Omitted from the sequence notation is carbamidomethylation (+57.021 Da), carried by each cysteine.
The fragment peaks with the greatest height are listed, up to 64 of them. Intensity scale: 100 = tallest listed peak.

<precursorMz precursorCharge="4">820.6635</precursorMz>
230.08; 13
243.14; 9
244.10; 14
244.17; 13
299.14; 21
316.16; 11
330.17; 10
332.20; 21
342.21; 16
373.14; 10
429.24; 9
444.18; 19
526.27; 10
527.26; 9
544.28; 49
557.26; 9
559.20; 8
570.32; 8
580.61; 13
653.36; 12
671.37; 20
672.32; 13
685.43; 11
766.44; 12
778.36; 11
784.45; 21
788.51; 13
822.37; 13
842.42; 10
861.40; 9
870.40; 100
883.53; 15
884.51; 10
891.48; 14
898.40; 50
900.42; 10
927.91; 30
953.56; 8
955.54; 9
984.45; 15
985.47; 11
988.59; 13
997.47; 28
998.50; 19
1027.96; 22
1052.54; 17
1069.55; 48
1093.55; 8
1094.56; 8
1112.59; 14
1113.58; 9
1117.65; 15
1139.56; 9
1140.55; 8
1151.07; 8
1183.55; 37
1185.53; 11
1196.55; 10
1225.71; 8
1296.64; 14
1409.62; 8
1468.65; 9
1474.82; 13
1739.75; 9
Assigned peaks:
332.20: y3
544.28: y5
898.40: y8
997.47: y9
1183.55: y10
1296.64: y11
778.36: y14++
870.40: y16++
580.61: y16+++
927.91: y17++
984.45: y18++
1027.96: y19++
342.21: b3
570.32: b5
671.37: b6
784.45: b7
883.53: b8
1112.59: b10
861.40: y16-H2O++
653.36: b6-H2O
766.44: b7-H2O
230.08: internal-DN
243.14: internal-LE
330.17: internal-LDT
444.18: internal-PSSGD
557.26: internal-PSSGDI
Matches:
1. VLELDTLVDNLSIDPSSGDIWVGCHPN(+0.98)GQK, 98%
Monoisotopic mass: 3278.5765 Da | Precursor mass error: +14.7 ppm | Share of listed intensity explained: 56% | Bond coverage: 17 of 29 | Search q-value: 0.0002 | Protein: Serum paraoxonase/arylesterase 2 (PON2, Q15165) | Species: Homo sapiens | Observed mass: 3278.625 Da | Order not fixed by the main ion series: V1-E3, L4-D5, D9-N10, P15-S16, S17-D19, G23-H25, P26-N27, G28-K30

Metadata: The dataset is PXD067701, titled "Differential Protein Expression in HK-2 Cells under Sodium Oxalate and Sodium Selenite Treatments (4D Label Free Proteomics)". The sample originates from Homo sapiens. Peptides were produced with trypsin as the protease. Fragmentation: HCD; instrument: Q Exactive.